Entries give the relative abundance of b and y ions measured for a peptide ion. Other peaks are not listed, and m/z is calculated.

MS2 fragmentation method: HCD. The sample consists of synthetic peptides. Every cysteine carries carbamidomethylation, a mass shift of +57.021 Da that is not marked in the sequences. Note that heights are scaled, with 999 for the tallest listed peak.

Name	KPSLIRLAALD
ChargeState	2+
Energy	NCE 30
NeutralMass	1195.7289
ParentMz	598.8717
x=134.045 y=50 [y1]; x=226.155 y=270 [b2]; x=247.129 y=120 [y2]; x=313.187 y=10 [b3]; x=318.166 y=20 [y3];
x=404.774 y=20 [b7^2]; x=426.271 y=30 [b4]; x=440.292 y=100 [b8^2]; x=475.811 y=220 [b9^2]; x=532.353 y=490 [b10^2];
x=534.824 y=410 [y10^2]; x=539.355 y=20 [b5]; x=658.388 y=70 [y6]; x=695.456 y=20 [b6]; x=771.472 y=120 [y7];
x=879.577 y=30 [b8]; x=884.556 y=120 [y8]; x=950.615 y=110 [b9]; x=971.588 y=509 [y9]; x=1068.641 y=999 [y10]

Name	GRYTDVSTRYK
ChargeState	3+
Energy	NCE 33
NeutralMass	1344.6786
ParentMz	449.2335
x=147.113 y=30 [y1]; x=214.130 y=70 [b2]; x=284.166 y=20 [y4^2]; x=297.138 y=20 [b5^2]; x=310.176 y=30 [y2];
x=327.682 y=70 [y5^2]; x=377.216 y=40 [y6^2]; x=466.277 y=40 [y3]; x=478.241 y=80 [b4]; x=518.762 y=40 [b9^2];
x=567.325 y=190 [y4]; x=593.268 y=999 [b5]; x=600.294 y=10 [b10^2]; x=654.357 y=589 [y5]; x=692.336 y=60 [b6];
x=753.425 y=50 [y6]; x=868.452 y=20 [y7]

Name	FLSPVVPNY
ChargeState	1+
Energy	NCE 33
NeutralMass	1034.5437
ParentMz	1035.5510
x=261.160 y=90 [b2]; x=296.124 y=160 [y2]; x=348.192 y=190 [b3]; x=393.177 y=999 [y3]; x=445.245 y=70 [b4];
x=492.245 y=150 [y4]; x=544.313 y=250 [b5]; x=643.381 y=140 [b6]; x=688.366 y=50 [y6]

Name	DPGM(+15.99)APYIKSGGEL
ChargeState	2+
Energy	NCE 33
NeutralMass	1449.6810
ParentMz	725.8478
x=132.102 y=100 [y1]; x=213.087 y=450 [b2]; x=270.108 y=919 [b3]; x=318.166 y=10 [y3]; x=352.203 y=10 [y7^2];
x=417.144 y=999 [b4]; x=462.219 y=70 [y5]; x=482.261 y=160 [y9^2]; x=488.181 y=809 [b5]; x=517.779 y=20 [y10^2];
x=585.234 y=20 [b6]; x=590.314 y=869 [y6]; x=619.808 y=10 [y12^2]; x=668.334 y=90 [y13^2]; x=703.398 y=310 [y7];
x=748.297 y=50 [b7]; x=861.381 y=90 [b8]; x=866.462 y=110 [y8]; x=963.515 y=969 [y9]; x=1034.552 y=290 [y10];
x=1181.587 y=30 [y11]; x=1238.609 y=60 [y12]

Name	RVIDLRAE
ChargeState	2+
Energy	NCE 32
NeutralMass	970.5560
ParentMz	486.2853
x=148.060 y=40 [y1]; x=219.098 y=50 [y2]; x=256.177 y=10 [b2]; x=369.261 y=30 [b3]; x=375.199 y=20 [y3];
x=377.240 y=160 [b6^2]; x=412.759 y=30 [b7^2]; x=484.288 y=929 [b4]; x=488.283 y=999 [y4]; x=597.372 y=60 [b5];
x=603.310 y=40 [y5]; x=716.394 y=80 [y6]; x=815.462 y=90 [y7]

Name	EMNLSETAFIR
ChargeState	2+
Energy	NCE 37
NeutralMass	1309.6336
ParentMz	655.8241
x=175.119 y=340 [y1]; x=261.090 y=160 [b2]; x=288.203 y=200 [y2]; x=375.133 y=150 [b3]; x=435.271 y=100 [y3];
x=506.309 y=120 [y4]; x=607.356 y=380 [y5]; x=736.399 y=330 [y6]; x=823.431 y=999 [y7]; x=936.515 y=240 [y8];
x=1050.558 y=260 [y9]